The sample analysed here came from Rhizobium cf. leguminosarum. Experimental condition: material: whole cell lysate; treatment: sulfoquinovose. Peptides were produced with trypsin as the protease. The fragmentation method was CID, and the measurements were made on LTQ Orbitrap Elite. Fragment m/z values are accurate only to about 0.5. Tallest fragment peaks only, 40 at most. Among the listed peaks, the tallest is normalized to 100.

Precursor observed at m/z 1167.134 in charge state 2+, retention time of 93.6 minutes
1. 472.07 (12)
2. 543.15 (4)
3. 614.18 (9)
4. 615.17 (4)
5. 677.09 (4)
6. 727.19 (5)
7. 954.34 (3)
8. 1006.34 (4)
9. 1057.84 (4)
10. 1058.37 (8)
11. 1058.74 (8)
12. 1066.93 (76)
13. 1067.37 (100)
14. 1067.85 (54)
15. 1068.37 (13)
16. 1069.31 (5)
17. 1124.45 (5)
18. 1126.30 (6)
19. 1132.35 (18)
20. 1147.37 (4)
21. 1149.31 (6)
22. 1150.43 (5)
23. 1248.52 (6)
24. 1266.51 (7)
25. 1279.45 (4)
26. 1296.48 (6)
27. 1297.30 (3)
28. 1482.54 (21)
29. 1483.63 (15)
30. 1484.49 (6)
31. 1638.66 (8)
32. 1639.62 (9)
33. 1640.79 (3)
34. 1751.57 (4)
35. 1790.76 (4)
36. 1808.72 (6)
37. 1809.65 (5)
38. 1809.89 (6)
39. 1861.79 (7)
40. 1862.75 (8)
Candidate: SIPQVGLGVWQTPQDIAAPTVR [99%]
Modifications: none
Share of listed intensity explained: 68%
Backbone bonds with an ion: 11 of 21
Specificity: one end was not made by the enzyme
Order not fixed by the main ion series: S1-I2, P3-Q4, G6-L7, G8-V9, Q11-T12, P13-D15, P19-R22
Interpreted peaks:
472.07 y4
543.15 y5
614.18 y6
727.19 y7
1067.37 y10
1296.48 y12
1482.54 y13
1638.66 y15
1808.72 y17
954.34 y18(2+)
1066.93 y20(2+)
1266.51 b12
1861.79 b18
1279.45 y12-NH3
1057.84 y20-H2O(2+)
677.09 b7-H2O
1147.37 b11-H2O
1248.52 b12-H2O
615.17 y6 13C
1297.30 y12 13C
1483.63 y13 13C
1639.62 y15 13C
1809.65 y17 13C
1862.75 b18 13C